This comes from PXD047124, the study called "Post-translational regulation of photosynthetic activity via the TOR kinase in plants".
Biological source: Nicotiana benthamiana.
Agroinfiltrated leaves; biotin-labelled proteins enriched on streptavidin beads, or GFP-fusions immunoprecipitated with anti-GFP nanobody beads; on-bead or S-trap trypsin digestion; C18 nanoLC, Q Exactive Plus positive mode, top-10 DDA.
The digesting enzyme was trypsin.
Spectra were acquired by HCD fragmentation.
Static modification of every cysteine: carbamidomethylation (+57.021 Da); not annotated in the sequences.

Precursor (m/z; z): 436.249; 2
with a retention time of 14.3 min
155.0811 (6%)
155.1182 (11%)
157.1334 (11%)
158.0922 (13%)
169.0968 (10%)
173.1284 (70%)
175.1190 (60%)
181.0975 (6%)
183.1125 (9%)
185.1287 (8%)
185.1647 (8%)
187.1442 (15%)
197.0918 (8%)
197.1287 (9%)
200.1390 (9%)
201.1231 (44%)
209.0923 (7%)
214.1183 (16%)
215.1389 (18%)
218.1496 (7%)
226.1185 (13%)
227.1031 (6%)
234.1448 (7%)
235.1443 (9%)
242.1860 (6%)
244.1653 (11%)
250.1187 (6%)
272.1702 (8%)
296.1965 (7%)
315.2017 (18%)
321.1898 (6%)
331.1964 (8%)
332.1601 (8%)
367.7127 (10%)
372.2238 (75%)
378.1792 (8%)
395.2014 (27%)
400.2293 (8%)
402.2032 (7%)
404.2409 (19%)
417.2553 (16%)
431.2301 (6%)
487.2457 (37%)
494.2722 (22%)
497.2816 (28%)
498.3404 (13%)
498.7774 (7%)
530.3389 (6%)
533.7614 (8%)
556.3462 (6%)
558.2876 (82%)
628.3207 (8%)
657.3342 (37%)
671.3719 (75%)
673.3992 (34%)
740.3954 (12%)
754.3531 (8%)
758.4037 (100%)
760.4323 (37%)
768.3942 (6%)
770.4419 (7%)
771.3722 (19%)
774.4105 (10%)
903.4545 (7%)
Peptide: LSIADGPAK [high, 99%]
PTMs: none
Molecular formula: C38H66N10O13
Share of listed intensity explained: 49%
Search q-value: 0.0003
Source protein: UDP-arabinopyranose mutase (LOC104222726, A0A1U7W110)
Measured neutral mass: 870.483 Da
Stretches of unproven order: A8-K9
Annotation: 155.0811 [GP internal] | 157.1334 [IA-CO internal] | 169.0968 [PA internal] | 173.1284 [a2] | 183.1125 [b2-H2O] | 185.1287 [IA internal] | 200.1390 [y2-H2O] | 201.1231 [b2] | 218.1496 [y2] | 226.1185 [GPA internal] | 296.1965 [b3-H2O] | 315.2017 [y3] | 372.2238 [y4] | 487.2457 [y5] | 558.2876 [y6] | 671.3719 [y7] | 740.3954 [y8-H2O] | 758.4037 [y8]
Apparently also in the isolation window: NKYEDEINKR/3 at m/z 436.89, with 175.1190 [y1] | 417.2553 [y3] | 530.3389 [y4] | 774.4105 [y6] | 903.4545 [y7]